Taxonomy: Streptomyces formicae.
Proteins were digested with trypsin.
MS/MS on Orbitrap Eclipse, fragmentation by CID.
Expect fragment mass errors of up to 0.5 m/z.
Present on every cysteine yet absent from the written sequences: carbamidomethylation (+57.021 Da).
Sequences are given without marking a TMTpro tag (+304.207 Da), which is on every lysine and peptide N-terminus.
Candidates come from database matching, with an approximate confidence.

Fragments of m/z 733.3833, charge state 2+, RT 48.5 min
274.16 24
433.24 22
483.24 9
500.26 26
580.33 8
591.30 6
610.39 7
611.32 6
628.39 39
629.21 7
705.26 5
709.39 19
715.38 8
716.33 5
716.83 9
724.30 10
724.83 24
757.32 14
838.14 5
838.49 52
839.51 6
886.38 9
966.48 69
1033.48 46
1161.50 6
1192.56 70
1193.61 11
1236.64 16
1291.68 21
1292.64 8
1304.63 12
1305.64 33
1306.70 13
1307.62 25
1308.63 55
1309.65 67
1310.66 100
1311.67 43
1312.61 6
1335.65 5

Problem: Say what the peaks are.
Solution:
274.16	y2
433.24	b1
483.24	y4-NH3
500.26	y4
580.33	b2
610.39	y5-H2O
628.39	y5
629.21	y5 13C
709.39	b3
724.30	p-H2O++
757.32	y6
838.49	b4
839.51	b4 13C
886.38	y7
966.48	b5
1033.48	y8
1192.56	b7
1193.61	b7 13C
1291.68	b8
1292.64	b8 13C

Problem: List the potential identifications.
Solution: QFEEQPEVR (prob. 0.99)

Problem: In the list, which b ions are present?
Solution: b1, b2, b3, b4, b5, b7 and b8.

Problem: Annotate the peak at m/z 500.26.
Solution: m/z 500.26 = y4; the last 4 residues (PEVR), charge 1+.

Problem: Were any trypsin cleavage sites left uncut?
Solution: No missed cleavages.

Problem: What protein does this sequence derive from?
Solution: 3-ketoacyl-CoA thiolase (KY5_6198c, A0A291QI74), residues 370 to 378; number of other genes with the same peptide: 1.